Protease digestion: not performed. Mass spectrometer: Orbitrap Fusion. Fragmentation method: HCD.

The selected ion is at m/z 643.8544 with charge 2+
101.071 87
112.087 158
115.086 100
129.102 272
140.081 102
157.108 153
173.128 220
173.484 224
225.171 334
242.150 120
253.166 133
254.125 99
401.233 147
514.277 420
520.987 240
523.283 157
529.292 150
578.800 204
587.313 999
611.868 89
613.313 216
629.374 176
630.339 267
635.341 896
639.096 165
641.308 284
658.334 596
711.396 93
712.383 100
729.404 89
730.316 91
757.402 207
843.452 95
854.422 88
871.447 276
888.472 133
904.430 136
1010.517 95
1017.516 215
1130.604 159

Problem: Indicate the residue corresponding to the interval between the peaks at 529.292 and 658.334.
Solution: The observed gap, 129.042, agrees with the residue mass of glutamate (E), 129.043.

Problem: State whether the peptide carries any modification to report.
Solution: The answer is no.

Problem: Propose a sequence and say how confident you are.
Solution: RLMQEVNRQL (99%)

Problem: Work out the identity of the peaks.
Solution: imm. Q (101.071), imm. R-NH3 (112.087), y2-H2O (242.150), b2-NH3 (253.166), b3 (401.233), b8++ (514.277), b4 (529.292), y5 (629.374), a5 (630.339), p-NH3++ (635.341), b5-NH3 (641.308), b5 (658.334), a6 (729.404), b6 (757.402), a7 (843.452), b7-NH3 (854.422), b7 (871.447), b8-NH3 (1010.517), y8 (1017.516), y9 (1130.604)

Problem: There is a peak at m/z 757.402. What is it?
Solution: The annotation at m/z 757.402 is b6, which stands for the first 6 residues (RLMQEV), charge 1+.

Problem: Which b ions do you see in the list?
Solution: b3, b4, b5, b6, b7 and b8.

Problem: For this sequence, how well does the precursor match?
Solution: Using the theoretical m/z of 643.8535, one obtains an error of +1.4 ppm.

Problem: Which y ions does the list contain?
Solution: y5, y8 and y9.